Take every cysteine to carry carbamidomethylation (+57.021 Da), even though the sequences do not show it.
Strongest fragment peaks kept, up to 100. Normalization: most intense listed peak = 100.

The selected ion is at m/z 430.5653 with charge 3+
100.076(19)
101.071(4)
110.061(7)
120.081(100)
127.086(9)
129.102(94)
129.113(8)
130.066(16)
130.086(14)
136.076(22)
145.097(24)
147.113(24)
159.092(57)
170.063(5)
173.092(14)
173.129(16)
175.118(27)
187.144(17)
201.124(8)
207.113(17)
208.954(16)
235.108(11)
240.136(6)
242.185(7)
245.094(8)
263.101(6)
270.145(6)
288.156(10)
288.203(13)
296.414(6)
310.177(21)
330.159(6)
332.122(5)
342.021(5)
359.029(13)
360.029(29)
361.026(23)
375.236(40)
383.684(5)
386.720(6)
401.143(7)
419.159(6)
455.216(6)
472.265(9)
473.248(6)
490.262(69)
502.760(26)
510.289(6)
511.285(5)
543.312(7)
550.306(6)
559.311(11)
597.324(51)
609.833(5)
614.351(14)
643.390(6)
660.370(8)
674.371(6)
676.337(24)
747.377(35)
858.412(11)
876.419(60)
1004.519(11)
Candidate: ATLKEAWDSIR - 99%
Modified residues: none
Elemental formula: C57H92N16O18
Intensity explained: 48%
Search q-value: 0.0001
Species: Saccharomyces cerevisiae
Measured neutral mass: 1288.674 Da
Order not fixed by the main ion series: none
Ion assignments:
y1: 175.12
y2: 288.20
y3: 375.24
y4: 490.26
y5: 676.34
y6: 747.38
y7: 876.42
y8: 1004.52
y8 2+: 502.76
y9 2+: 559.31
y10 2+: 609.83
b2: 173.09
b5: 543.31
b6: 614.35
y5-NH3 2+: 330.16
y7-H2O: 858.41
y9-H2O 2+: 550.31
b6-NH3: 597.32
a2: 145.10
int SI-CO: 173.13
int SI: 201.12
int LK: 242.19
imm(R): 129.11
imm(W): 159.09

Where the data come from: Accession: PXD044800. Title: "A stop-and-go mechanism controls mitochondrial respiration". Source organism: Saccharomyces cerevisiae. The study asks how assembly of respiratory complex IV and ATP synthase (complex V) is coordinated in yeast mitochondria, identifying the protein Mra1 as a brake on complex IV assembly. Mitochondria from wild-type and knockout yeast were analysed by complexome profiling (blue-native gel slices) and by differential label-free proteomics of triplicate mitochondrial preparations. Experimental condition: material: mitochondria. Proteolysis: trypsin. Data acquired on Orbitrap Exploris 480.